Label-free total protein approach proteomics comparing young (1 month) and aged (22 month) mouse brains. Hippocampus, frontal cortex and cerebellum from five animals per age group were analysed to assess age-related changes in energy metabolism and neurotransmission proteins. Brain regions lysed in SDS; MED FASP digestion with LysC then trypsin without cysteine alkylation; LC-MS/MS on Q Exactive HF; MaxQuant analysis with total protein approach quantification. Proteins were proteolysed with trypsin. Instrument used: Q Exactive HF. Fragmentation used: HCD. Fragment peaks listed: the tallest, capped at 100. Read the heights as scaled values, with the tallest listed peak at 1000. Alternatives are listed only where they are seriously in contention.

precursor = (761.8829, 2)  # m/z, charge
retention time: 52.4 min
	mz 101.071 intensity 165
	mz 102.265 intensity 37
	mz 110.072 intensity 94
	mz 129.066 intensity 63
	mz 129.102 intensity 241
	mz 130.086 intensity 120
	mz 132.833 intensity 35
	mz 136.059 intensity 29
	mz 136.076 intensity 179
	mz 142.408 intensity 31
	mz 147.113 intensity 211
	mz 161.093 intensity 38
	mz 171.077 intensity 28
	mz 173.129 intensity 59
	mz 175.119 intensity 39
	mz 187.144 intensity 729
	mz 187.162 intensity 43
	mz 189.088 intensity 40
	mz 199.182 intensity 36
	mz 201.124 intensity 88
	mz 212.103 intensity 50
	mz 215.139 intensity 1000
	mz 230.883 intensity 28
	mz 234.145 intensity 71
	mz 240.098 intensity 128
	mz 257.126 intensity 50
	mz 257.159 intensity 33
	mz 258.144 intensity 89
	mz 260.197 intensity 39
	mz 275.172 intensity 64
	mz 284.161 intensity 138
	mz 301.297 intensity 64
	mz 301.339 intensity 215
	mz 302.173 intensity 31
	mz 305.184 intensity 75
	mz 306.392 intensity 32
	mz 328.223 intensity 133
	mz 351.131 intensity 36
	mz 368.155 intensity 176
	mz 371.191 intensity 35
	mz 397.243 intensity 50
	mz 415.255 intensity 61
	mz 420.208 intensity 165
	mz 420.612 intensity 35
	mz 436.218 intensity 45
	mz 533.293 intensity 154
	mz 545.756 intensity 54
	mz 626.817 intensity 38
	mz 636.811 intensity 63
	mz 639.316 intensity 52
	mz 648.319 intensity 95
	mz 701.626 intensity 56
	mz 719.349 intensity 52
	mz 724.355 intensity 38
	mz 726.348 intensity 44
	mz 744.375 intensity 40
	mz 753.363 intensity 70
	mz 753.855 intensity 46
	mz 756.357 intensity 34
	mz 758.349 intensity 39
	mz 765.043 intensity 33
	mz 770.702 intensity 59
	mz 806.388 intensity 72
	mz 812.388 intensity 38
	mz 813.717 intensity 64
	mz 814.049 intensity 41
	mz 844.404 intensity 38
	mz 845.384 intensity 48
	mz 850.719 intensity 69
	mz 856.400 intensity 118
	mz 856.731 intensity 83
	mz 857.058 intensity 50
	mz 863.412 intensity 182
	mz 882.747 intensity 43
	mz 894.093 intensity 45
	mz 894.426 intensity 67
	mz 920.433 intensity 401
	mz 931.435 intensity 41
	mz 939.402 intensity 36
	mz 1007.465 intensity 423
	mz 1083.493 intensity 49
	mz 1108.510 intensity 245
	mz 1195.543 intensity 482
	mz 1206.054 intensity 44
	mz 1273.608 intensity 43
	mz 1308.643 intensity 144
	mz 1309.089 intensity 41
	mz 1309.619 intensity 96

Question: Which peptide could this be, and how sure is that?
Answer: TLLSTSGGSADIDASK
Confidence: firm, 99%

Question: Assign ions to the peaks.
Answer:
- 147.113: y1+
- 234.145: y2+
- 305.184: y3+
- 420.208: y4+
- 533.293: y5+
- 648.319: y6+
- 806.388: y8+
- 863.412: y9+
- 920.433: y10+
- 1007.465: y11+
- 1108.510: y12+
- 1195.543: y13+
- 215.139: b2+
- 328.223: b3+
- 415.255: b4+
- 129.102: y1-H2O+
- 130.086: y1-NH3+
- 545.756: y12-H2O++
- 397.243: b4-H2O+
- 187.144: a2+
- 753.363: precursor-NH3++
- 161.093: int. ST-CO
- 171.077: int. ST-H2O
- 173.129: int. LS-CO
- 189.088: int. ST
- 201.124: int. LS
- 284.161: int. LST-H2O
- 302.173: int. LST